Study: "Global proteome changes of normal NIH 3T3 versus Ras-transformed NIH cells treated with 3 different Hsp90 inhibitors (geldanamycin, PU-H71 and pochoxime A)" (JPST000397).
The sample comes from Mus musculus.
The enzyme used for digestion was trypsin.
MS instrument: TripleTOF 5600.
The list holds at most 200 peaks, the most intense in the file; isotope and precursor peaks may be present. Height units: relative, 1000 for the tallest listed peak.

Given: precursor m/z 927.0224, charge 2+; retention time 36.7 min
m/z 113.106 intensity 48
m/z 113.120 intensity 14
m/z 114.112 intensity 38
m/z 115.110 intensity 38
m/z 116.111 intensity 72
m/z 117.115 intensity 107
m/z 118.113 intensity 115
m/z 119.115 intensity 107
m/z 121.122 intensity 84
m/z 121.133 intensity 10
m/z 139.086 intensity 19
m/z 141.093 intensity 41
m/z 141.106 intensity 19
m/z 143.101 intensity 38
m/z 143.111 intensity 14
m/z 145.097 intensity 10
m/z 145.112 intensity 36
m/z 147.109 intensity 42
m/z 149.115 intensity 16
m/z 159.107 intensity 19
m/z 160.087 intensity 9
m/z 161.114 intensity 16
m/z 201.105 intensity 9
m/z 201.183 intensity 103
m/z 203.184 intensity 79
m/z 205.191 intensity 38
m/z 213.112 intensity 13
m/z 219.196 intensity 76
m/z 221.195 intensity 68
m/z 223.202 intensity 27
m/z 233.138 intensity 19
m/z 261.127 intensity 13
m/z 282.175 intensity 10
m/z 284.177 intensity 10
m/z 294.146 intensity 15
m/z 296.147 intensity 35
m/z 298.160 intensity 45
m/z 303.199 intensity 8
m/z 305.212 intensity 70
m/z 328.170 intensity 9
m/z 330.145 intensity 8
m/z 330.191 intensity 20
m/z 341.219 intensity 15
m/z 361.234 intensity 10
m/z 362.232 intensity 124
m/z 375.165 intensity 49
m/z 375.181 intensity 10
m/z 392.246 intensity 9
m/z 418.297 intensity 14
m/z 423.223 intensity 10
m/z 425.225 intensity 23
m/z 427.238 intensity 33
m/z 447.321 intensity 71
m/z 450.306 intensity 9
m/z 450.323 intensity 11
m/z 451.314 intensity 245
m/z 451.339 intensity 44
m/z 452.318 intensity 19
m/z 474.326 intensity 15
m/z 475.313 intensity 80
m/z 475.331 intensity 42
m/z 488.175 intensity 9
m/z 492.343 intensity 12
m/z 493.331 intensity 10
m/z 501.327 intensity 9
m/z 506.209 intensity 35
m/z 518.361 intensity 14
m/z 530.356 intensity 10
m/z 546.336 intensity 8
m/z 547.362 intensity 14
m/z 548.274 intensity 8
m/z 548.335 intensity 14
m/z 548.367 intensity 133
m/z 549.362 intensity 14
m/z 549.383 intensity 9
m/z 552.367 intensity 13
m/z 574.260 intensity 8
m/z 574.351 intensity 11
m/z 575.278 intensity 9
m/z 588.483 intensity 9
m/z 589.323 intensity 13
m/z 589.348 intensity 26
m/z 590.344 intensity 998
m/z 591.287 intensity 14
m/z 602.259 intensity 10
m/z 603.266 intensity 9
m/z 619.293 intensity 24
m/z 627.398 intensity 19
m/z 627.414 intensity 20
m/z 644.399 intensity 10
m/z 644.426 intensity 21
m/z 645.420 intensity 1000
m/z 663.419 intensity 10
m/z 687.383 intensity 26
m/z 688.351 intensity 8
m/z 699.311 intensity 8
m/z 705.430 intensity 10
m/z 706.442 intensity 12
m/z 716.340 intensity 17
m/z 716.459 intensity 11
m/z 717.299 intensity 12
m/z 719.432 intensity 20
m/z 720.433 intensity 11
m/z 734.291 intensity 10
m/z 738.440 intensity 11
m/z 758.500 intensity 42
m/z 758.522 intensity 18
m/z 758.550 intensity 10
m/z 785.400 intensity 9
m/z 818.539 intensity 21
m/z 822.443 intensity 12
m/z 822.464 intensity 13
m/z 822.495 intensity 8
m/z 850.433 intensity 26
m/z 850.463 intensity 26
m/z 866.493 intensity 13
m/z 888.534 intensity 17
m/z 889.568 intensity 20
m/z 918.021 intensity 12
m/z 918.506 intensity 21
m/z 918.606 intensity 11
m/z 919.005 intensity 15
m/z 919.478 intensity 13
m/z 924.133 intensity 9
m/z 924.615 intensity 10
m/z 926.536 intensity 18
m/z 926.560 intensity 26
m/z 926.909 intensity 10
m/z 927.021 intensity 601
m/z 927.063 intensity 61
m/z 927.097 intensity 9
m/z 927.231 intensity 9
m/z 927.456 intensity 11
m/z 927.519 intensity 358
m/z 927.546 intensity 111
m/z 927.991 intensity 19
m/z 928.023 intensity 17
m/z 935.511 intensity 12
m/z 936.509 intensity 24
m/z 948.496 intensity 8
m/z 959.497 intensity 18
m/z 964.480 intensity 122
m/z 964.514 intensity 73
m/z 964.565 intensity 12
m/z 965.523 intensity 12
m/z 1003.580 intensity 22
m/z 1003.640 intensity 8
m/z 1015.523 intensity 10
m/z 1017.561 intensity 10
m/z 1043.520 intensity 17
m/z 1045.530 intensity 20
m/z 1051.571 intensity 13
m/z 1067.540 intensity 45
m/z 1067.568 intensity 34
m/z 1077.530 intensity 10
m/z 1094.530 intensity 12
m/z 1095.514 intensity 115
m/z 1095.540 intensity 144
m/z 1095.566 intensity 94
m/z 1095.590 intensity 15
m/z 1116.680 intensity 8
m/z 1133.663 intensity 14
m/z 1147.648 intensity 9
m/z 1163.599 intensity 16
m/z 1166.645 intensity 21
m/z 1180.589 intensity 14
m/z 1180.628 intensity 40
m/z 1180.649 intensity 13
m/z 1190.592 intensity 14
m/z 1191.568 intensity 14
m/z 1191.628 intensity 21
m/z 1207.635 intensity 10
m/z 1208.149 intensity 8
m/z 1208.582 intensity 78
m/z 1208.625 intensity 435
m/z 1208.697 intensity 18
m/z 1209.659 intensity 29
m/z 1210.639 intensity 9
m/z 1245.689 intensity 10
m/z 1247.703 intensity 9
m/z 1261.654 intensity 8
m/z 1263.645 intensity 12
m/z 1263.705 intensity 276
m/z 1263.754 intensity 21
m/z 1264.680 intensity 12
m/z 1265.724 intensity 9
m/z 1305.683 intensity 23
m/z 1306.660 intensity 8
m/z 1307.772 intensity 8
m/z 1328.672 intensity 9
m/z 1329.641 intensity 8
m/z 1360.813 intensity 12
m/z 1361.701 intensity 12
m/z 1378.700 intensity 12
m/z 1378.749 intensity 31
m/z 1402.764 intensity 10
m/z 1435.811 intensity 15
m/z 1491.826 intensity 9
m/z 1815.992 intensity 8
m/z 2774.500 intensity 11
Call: [iTRAQ8plex]-GLDPYNMLPPK[iTRAQ8plex] (confidence 99%)
Modifications: an iTRAQ 8-plex tag on the N-terminus and an iTRAQ 8-plex tag on K11
Calculated mass: 1852.0378 Da
Precursor mass error: -4.1 ppm
Backbone bonds with an ion: 10 of 10
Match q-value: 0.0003
Precursor neutral mass: 1852.030 Da
Interpreted peaks:
451.314 → y(1)
548.367 → y(2)
645.420 → y(3)
758.500 → y(4)
1003.580 → y(6)
1166.645 → y(7)
1263.705 → y(8)
1378.749 → y(9)
1491.826 → y(10)
362.232 → b(1)
475.313 → b(2)
590.344 → b(3)
687.383 → b(4)
850.463 → b(5)
964.514 → b(6)
1095.540 → b(7)
1208.625 → b(8)
1305.683 → b(9)
530.356 → y(2)-H2O
627.414 → y(3)-H2O
1361.701 → y(9)-NH3
1077.530 → b(7)-H2O
1190.592 → b(8)-H2O
447.321 → a(2)
822.464 → a(5)
936.509 → a(6)
1067.540 → a(7)
1180.628 → a(8)
918.021 → precursor-H2O++
918.506 → precursor-NH3++
927.021 → precursor++
375.165 → internal-PYN
716.340 → internal-PYNMLP
305.212 → cleaved tag
113.106 → reporter ion
113.120 → reporter ion
114.112 → reporter ion
115.110 → reporter ion
116.111 → reporter ion
117.115 → reporter ion
118.113 → reporter ion
119.115 → reporter ion
121.122 → reporter ion
452.318 → y(1) M+1
919.005 → precursor-NH3++ M+1
965.523 → b(6) M+1